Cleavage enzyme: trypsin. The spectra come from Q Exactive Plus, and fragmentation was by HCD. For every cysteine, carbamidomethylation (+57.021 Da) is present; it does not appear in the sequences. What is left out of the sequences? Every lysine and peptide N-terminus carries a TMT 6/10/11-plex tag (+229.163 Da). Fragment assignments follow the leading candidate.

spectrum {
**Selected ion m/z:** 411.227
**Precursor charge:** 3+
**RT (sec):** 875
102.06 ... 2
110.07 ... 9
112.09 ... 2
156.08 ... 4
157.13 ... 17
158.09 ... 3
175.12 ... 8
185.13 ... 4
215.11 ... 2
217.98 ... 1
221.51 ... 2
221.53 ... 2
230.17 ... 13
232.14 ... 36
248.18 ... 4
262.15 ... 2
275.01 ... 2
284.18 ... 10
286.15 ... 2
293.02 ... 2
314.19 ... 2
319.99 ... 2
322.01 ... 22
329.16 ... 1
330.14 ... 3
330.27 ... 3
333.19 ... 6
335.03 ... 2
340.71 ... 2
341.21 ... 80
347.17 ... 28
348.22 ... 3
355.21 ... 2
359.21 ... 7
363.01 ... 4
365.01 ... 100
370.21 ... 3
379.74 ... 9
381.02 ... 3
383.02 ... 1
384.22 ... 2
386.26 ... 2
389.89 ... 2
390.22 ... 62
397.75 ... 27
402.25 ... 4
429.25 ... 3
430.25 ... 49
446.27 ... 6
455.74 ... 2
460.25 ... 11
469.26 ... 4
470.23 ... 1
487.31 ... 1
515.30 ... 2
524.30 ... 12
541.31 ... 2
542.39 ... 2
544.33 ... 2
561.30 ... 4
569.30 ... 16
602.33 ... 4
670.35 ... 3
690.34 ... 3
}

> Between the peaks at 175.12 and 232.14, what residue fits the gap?
The residue matching the gap of 57.02 is glycine (G), residue mass 57.02.

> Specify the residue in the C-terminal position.
R (arginine).

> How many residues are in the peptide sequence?
Number of residues: 9.

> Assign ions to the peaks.
175.12 = y1 +R | 232.14 = y2 +G | 359.21 = b1 +E | 430.25 = b2 +A | 158.09 = y1-NH3 | 215.11 = y2-NH3 | 329.16 = y3-NH3 | 541.31 = y5-NH3 | 402.25 = a2 | 102.06 = immonium E | 112.09 = immonium R-NH3 | 230.17 = whole tag

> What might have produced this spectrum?
EAPM(ox)VINGR
ID confidence: 95%